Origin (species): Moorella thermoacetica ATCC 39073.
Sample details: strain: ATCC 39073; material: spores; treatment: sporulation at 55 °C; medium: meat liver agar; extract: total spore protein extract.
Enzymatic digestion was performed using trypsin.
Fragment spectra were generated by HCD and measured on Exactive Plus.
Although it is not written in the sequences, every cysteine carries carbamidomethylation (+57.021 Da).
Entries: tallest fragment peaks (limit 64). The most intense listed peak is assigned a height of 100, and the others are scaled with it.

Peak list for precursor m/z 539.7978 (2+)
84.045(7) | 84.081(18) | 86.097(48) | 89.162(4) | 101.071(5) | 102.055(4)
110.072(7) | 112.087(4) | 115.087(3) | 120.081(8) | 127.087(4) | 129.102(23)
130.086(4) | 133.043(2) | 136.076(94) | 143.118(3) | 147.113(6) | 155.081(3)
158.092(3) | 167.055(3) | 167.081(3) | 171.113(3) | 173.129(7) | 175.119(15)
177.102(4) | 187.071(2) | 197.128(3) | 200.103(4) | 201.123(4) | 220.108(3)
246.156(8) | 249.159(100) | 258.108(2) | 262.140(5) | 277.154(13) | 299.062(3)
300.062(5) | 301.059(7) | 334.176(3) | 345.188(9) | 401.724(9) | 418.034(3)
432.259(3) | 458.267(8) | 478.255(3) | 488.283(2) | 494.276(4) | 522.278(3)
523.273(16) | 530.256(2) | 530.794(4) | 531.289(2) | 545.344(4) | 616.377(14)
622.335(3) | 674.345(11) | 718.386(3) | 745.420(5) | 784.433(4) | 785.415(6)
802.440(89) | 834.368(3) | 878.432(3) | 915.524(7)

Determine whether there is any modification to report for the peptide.
No, there is none to report.

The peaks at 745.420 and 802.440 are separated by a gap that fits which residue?
That is a gap of 57.020, so it matches glycine (G) (residue mass 57.021).

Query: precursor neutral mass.
1077.581 Da, i.e. (m/z − 1.00728) × 2.

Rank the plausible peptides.
YIGEALREK
Est. probability: 0.99

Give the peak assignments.
| m/z | ion |
|---|---|
| 147.113 | y1 |
| 432.259 | y3 |
| 545.344 | y4 |
| 616.377 | y5 |
| 745.420 | y6 |
| 802.440 | y7 |
| 401.724 | y7^2+ |
| 915.524 | y8 |
| 458.267 | y8^2+ |
| 277.154 | b2 |
| 334.176 | b3 |
| 129.102 | y1-H2O |
| 130.086 | y1-NH3 |
| 784.433 | y7-H2O |
| 785.415 | y7-NH3 |
| 249.159 | a2 |
| 530.794 | p-H2O^2+ |
| 531.289 | p-NH3^2+ |
| 143.118 | IG-CO internal |
| 171.113 | IG internal |
| 187.071 | GE internal |
| 258.108 | GEA internal |
| 84.045 | immonium E-H2O |
| 84.081 | immonium K-NH3 |
| 86.097 | immonium L/I |
| 102.055 | immonium E |
| 112.087 | immonium R-NH3 |
| 136.076 | immonium Y |